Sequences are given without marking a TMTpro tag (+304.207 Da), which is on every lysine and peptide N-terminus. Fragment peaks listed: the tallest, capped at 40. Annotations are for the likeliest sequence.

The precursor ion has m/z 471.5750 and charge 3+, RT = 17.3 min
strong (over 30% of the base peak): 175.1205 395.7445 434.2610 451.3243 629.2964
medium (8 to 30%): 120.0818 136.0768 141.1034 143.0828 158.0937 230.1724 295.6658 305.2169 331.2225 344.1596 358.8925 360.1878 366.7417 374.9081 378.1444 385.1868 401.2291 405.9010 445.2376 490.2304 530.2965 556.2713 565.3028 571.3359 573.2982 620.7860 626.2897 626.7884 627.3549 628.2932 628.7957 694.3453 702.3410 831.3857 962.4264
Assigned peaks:
175.1205: y1 +R
331.2225: y2 +R
295.6658: y4 2+ +QM
360.1878: y5 2+ +E
490.2304: y7 2+ +ME
434.2610: b1 +E
565.3028: b2 +M
694.3453: b3 +E
158.0937: y1-NH3
445.2376: y3-NH3
573.2982: y4-NH3
702.3410: y5-NH3
831.3857: y6-NH3
962.4264: y7-NH3
305.2169: tag ion
Sequence: EMEEQMRR, probability 99%
Modifications: only the fixed ones
Elemental formula: C50[13C]7H98N16[15N]2O19S2
Monoisotopic mass: 1411.6873 Da
Matched intensity: 46%
From protein: Splicing factor, proline- and glutamine-rich (Sfpq, Q8VIJ6)
Organism: Mus musculus
Neutral mass: 1411.703 Da
Order taken from the database: Q5-M6

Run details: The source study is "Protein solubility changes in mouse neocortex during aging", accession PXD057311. This sample is of Mus musculus origin. Experimental condition: run type: fraction series; material: neocortex; fraction: basic pH fraction 30. Peptides were generated by digestion with trypsin. Instrument: Orbitrap Exploris 480 (fragmentation by HCD).